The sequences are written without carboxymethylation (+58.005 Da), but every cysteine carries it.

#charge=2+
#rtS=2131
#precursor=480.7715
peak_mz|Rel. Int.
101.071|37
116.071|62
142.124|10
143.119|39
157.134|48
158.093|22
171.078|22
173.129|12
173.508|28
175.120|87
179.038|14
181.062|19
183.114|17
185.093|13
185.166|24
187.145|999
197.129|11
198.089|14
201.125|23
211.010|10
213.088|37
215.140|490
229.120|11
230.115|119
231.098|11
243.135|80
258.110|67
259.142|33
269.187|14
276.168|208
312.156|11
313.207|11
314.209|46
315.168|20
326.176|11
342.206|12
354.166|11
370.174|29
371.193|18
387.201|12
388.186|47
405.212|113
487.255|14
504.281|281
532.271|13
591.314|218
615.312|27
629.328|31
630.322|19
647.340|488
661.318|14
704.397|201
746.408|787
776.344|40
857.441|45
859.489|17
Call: TLVE(+14.02)VETR
Confidence: 90%
Next best: none found
Chemical formula: C41H73N11O15; Calculated mass: 959.5288 Da; Bonds covered: 7 of 7; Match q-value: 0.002; Source protein: Paramyosin (MEDL_24660, A0A8S3RM96); Protein positions: 526-533; Residues whose order the peaks leave open: none
Ion assignments: 158.093: y1-17; 175.120: y1; 187.145: a2; 197.129: b2-18; 201.125: int(VE-28); 213.088: int(ET-18); 215.140: b2; 229.120: int(VE); 231.098: int(ET); 243.135: int(VE(+14.02)); 259.142: y2-17; 276.168: y2; 314.209: b3; 315.168: y5-18^2; 342.206: int(VE(+14.02)V); 387.201: y3-18; 388.186: y3-17; 405.212: y3; 487.255: y4-17; 504.281: y4; 629.328: y5-18; 647.340: y5; 746.408: y6; 859.489: y7

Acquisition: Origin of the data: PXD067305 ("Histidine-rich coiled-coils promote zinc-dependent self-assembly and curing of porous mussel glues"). The biological material was derived from Mytilus edulis. Enzyme used for proteolysis: trypsin. Measured on Orbitrap Fusion.